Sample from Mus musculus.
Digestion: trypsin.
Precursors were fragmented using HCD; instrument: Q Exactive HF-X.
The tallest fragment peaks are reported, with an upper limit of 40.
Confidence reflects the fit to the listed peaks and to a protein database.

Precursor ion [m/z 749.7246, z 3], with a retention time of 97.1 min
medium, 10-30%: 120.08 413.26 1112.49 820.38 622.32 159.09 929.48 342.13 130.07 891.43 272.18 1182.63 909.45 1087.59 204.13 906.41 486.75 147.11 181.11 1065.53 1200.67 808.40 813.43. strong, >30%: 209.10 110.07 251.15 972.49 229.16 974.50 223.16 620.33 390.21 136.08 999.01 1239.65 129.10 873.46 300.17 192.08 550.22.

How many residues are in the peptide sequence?
Its length is 19 residues.

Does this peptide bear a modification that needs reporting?
No.

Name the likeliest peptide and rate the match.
{"HLELEWTVGPIPVRDDWGK": "99%"}

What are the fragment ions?
110.07 (imm H), 129.10 (y1-H2O), 147.11 (y1), 159.09 (imm W), 204.13 (y2), 223.16 (a2), 251.15 (b2), 390.21 (y3), 486.75 (y8^2), 620.33 (y11^2), 622.32 (b5), 808.40 (b6), 813.43 (y14^2), 891.43 (b7-H2O), 909.45 (b7), 929.48 (b16^2), 972.49 (y8), 999.01 (y17^2), 1065.53 (b9), 1182.63 (y10), 1239.65 (y11)
Apparently also in the isolation window: WLLLTGISAQQNR/2 at m/z 750.42, with 300.17 (b2), 413.26 (b3), 873.46 (y8), 974.50 (y9), 1087.59 (y10), 1200.67 (y11)